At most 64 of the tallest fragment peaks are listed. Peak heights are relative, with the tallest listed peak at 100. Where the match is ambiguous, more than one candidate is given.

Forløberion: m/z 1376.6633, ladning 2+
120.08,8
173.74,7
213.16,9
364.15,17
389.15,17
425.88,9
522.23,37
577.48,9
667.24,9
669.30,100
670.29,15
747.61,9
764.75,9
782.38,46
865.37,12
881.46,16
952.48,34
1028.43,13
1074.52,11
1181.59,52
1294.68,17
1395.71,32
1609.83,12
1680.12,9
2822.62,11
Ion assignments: 120.08 immonium F, 213.16 internal VI, 364.15 b3, 389.15 internal LC(cam)D, 522.23 y4, 669.30 y5, 782.38 y6, 865.37 b7, 881.46 y7, 952.48 y8, 1028.43 b8, 1181.59 y10, 1294.68 y11, 1395.71 y12
Possible identities: {"FDTLC(cam)DLYDTLTITQAVIFC(cam)NTK": "very strong"}
PTMs: carbamidomethylation on C5 and carbamidomethylation on C20 | Elemental formula: C122H190N28O40S2 | Theoretical neutral mass: 2751.3136 Da | Error: -0.5 ppm | Backbone bonds with an ion: 11 of 22 | Observed mass: 2751.312 Da

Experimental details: The sample comes from Mus musculus. Conditions of this sample: strain: E14 embryonic stem cells; material: nuclear extract; genotype: endogenous N-terminal FLAG-HA-tagged Kat6b; treatment: FLAG affinity purification, bait KAT6B; extract: anti-FLAG pull-down eluate, in-gel trypsin digest. The peptides result from digestion with trypsin. Instrument: Orbitrap Fusion Lumos; fragmentation: HCD.